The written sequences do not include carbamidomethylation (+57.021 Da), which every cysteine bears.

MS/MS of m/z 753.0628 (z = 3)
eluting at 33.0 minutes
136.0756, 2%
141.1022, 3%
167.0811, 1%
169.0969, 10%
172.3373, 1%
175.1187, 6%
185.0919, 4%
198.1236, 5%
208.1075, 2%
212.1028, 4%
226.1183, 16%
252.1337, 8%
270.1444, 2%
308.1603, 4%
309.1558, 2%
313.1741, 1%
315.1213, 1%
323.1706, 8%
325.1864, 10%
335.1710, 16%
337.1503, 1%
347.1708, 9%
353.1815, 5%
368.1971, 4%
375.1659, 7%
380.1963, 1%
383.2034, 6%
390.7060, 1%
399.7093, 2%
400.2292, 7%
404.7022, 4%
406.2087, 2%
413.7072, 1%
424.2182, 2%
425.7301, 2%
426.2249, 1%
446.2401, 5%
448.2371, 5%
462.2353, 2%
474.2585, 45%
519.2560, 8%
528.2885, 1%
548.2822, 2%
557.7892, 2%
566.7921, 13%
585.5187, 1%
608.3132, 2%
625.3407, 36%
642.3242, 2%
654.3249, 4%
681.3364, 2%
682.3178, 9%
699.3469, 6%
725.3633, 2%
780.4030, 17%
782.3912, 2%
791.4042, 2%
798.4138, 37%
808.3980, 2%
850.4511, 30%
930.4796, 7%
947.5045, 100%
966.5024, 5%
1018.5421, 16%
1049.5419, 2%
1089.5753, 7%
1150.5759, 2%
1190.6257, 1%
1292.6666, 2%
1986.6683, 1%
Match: QPVPGGYVPATTAAPPQPQPQR
Certainty: very strong, 99%
Lower-ranked matches: -
Modified residues: none; Elemental formula: C101H157N29O30; Calculated monoisotopic mass: 2256.1651 Da; Backbone bonds with an ion: 14 of 21; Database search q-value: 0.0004
Fragment ions:
175.1187 y1
400.2292 y3
528.2885 y4
625.3407 y5
313.1741 y5^2
850.4511 y7
425.7301 y7^2
947.5045 y8
474.2585 y8^2
1018.5421 y9
1089.5753 y10
1190.6257 y11
226.1183 b2
325.1864 b3
699.3469 b7
798.4138 b8
966.5024 b10
383.2034 y3-17
608.3132 y5-17
930.4796 y8-17
208.1075 b2-18
308.1603 b3-17
462.2353 b5-17
519.2560 b6-17
681.3364 b7-18
682.3178 b7-17
780.4030 b8-18
1049.5419 b11-18
1292.6666 b14-18
198.1236 a2
141.1022 PA-28 internal
169.0969 PA internal
212.1028 PGG internal
252.1337 PAT-18 internal
270.1444 PAT internal
323.1706 PPQ internal
375.1659 PGGY internal
548.2822 PPQPQ internal
136.0756 Y immonium

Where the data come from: Protein digestion was performed with trypsin. The mass spectrometer was Orbitrap Fusion.